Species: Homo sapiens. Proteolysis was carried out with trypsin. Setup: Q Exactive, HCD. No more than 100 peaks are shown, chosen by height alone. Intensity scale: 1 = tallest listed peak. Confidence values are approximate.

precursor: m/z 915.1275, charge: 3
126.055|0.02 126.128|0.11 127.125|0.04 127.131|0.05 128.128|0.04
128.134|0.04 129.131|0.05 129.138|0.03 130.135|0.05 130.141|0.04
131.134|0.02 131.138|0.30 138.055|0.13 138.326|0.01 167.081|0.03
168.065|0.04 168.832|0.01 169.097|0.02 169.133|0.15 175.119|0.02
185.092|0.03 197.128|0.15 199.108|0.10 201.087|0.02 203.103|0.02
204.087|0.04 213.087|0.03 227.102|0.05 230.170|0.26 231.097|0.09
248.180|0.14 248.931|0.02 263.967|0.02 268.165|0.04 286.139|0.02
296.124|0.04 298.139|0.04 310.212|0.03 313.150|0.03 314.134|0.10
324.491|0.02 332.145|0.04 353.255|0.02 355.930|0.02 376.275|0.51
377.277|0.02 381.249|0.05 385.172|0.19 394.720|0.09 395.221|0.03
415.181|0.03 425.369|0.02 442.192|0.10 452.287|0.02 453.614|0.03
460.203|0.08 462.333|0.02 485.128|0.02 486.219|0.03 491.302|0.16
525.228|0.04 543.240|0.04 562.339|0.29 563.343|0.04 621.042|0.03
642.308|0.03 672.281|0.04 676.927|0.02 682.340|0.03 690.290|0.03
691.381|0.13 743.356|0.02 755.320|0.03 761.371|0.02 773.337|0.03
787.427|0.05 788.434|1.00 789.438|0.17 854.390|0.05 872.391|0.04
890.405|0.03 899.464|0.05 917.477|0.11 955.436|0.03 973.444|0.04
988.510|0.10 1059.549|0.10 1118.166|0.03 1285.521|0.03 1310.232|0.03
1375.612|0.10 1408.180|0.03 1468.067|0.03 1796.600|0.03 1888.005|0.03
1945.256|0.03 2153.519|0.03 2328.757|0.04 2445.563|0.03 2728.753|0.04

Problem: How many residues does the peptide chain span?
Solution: 25 residues in total.

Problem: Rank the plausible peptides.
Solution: {"TETGATETVTPSEAPVLAAEPEADK(+229.16)": 0.99}

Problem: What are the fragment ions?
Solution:
- 126.128: tag reporter
- 127.125: tag reporter
- 127.131: tag reporter
- 128.128: tag reporter
- 128.134: tag reporter
- 129.131: tag reporter
- 129.138: tag reporter
- 130.135: tag reporter
- 130.141: tag reporter
- 131.134: tag reporter
- 131.138: tag reporter
- 167.081: PS-H2O internal
- 169.097: AP internal
- 169.133: PV-CO internal
- 185.092: PS internal
- 197.128: PV internal
- 199.108: TP internal
- 201.087: EA internal
- 203.103: a2
- 213.087: b2-H2O
- 227.102: EP internal
- 230.170: cleaved tag
- 231.097: b2
- 268.165: APV internal
- 286.139: TPS internal
- 298.139: EAP internal
- 310.212: PVL internal
- 314.134: b3-H2O
- 332.145: b3
- 376.275: y1
- 377.277: y1 iso1
- 381.249: APVL internal
- 385.172: PSEA internal
- 394.720: y5(2+)
- 395.221: y5(2+) iso1
- 415.181: TPSE internal
- 442.192: b5-H2O
- 452.287: PVLAA internal
- 460.203: b5
- 491.302: y2
- 543.240: b6-H2O
- 562.339: y3
- 563.343: y3 iso1
- 672.281: b7-H2O
- 690.290: b7
- 691.381: y4
- 773.337: b8-H2O
- 788.434: y5
- 789.438: y5 iso1
- 872.391: b9-H2O
- 890.405: b9
- 899.464: y6-H2O
- 917.477: y6
- 973.444: b10-H2O
- 988.510: y7
- 1059.549: y8
- 1375.612: b14

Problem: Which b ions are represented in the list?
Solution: b2, b3, b5, b7, b9 and b14.

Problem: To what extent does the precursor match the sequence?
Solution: Theory gives m/z 915.1289; the error is then -1.6 ppm.